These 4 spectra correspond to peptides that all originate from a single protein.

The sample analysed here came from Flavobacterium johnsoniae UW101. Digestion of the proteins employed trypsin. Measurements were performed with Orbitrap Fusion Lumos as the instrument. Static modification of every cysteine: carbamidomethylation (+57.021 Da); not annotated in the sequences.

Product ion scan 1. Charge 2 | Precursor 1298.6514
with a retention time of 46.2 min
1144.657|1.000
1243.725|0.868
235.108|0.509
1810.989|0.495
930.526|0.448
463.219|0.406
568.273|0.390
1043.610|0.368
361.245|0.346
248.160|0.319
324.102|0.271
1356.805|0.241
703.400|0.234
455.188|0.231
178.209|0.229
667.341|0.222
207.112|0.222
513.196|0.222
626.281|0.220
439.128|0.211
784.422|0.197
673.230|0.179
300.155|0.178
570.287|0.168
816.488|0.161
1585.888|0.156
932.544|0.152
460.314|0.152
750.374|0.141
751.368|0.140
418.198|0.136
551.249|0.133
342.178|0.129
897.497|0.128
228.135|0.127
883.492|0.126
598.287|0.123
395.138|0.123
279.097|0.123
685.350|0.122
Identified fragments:
y2 248.16
y3 361.25
y4 460.31
y6 703.40
y7 816.49
y8 930.53
y9 1043.61
y10 1144.66
y11 1243.73
y12 1356.81
y16 1810.99
b2 235.11
b4 463.22
b5 626.28
a2 207.11
a5 598.29
int. NI 228.14
int. DY 279.10
int. AID 300.16
int. YC 324.10
int. NNI 342.18
int. DYC 439.13
int. PENN 455.19
int. PENNI 568.27
int. PENNIV 667.34
Top hit: YAIDYCPENNIVTLNLNEVITK
Match confidence: 0.99

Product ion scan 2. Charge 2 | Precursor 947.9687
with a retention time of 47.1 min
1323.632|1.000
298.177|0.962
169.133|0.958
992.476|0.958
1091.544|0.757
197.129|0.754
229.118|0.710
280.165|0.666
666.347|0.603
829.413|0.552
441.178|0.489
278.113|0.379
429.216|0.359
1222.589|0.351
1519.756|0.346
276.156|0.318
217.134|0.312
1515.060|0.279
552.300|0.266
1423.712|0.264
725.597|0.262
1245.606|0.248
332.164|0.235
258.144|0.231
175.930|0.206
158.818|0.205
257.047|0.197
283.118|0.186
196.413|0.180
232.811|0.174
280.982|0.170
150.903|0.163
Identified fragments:
y2 276.16
y4 552.30
y5 666.35
y6 829.41
y7 992.48
y8 1091.54
y9 1222.59
y10 1323.63
y12 1519.76
b2 229.12
y2-H2O 258.14
int. PV-CO 169.13
int. PV 197.13
int. YN 278.11
int. PVT-H2O 280.17
int. PVT 298.18
int. VTM 332.16
int. PVTM 429.22
int. YYN 441.18
Top hit: IDFPVTMVYYNYIEK
Match confidence: 0.99

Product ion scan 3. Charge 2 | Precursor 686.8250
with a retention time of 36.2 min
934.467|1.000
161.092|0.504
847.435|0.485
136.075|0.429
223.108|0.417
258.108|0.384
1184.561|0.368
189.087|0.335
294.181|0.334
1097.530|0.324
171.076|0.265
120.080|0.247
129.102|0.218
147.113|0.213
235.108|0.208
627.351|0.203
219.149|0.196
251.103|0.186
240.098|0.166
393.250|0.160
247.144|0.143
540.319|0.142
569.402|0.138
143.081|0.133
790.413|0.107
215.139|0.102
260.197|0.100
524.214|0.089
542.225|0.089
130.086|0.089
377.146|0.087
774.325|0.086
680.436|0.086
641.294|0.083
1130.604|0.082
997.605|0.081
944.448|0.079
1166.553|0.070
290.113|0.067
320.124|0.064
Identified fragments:
y1 147.11
y2 294.18
y3 393.25
y4 540.32
y5 627.35
y6 790.41
y7 847.44
y8 934.47
y9 1097.53
y10 1184.56
b2 189.09
y1-H2O 129.10
y1-NH3 130.09
y10-H2O 1166.55
b2-H2O 171.08
b3-H2O 258.11
a2 161.09
int. FV-CO 219.15
int. SY-CO 223.11
int. SF 235.11
int. FV 247.14
int. SY 251.10
imm F 120.08
imm Y 136.08
Top hit: TSSYSGYSFVFK
Match confidence: 0.99

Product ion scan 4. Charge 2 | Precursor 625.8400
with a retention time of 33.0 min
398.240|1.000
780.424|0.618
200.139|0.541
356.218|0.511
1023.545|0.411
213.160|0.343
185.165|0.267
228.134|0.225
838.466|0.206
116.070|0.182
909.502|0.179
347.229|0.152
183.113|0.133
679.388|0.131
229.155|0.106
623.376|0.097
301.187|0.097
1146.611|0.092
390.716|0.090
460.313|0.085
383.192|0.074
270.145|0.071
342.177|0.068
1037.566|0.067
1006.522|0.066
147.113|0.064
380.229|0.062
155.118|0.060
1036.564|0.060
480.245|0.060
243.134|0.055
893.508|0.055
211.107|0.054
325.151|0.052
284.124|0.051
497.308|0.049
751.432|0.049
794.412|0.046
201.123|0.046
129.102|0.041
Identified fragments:
y1 147.11
y3 347.23
y4 460.31
y5 623.38
y6 751.43
y7 838.47
y8 909.50
y9 1023.55
b2 228.13
b3 342.18
y1-H2O 129.10
y9-NH3 1006.52
b2-NH3 211.11
b3-NH3 325.15
a2 200.14
Top hit: NLNASQYISLK
Match confidence: 0.99

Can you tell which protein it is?
Hypothetical lipoprotein (Fjoh_0159, A5FNM6).

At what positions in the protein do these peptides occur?
IDFPVTMVYYNYIEK (107-121), NLNASQYISLK (184-194), YAIDYCPENNIVTLNLNEVITK (221-242), TSSYSGYSFVFK (257-268).

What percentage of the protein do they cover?
A total of 60 of 340 residues (18%).